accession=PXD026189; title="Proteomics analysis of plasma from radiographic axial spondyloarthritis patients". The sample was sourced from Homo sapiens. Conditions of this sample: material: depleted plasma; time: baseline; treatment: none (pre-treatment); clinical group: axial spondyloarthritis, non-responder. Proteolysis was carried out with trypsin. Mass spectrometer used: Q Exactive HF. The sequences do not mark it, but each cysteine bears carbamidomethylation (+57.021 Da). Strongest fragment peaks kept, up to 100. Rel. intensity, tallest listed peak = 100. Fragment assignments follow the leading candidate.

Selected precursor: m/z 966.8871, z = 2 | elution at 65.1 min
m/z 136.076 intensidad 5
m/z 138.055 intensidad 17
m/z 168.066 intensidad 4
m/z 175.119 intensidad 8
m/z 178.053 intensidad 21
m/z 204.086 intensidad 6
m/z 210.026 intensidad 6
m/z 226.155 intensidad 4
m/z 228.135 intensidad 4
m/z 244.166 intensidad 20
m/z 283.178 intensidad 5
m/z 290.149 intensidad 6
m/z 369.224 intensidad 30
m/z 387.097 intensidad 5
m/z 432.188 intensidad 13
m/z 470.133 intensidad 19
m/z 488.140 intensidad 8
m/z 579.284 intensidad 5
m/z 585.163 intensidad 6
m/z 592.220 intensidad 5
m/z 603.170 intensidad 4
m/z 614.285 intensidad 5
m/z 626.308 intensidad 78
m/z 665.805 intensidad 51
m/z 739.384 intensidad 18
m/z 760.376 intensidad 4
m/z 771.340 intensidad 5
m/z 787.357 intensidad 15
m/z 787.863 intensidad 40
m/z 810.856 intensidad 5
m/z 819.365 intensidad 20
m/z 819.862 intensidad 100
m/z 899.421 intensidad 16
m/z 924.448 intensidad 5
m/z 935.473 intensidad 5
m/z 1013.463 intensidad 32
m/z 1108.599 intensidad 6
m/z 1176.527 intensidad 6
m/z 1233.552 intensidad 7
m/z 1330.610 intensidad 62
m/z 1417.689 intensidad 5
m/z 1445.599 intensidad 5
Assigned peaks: 175.119 (y1 +R) | 369.224 (y3 +PP) | 626.308 (y5 +PC) | 739.384 (y6 +L) | 899.421 (y7 +C) | 1013.463 (y8 +N) | 1176.527 (y9 +Y) | 1233.552 (y10 +G) | 1330.610 (y11 +P) | 665.805 (y11(2+)) | 387.097 (b3 +CEN(-17.03)) | 488.140 (b4 +T) | 603.170 (b5 +D) | 470.133 (b4-H2O) | 585.163 (b5-H2O) | 432.188 (PGYN internal) | 592.220 (PGYNC internal) | 136.076 (immonium Y)
Interpretation: CEN(-17.03)TDPGYNCLPCPPR
Chance of being right: 0.75
Lower-ranked matches: nothing close
Observed mass: 1931.760 Da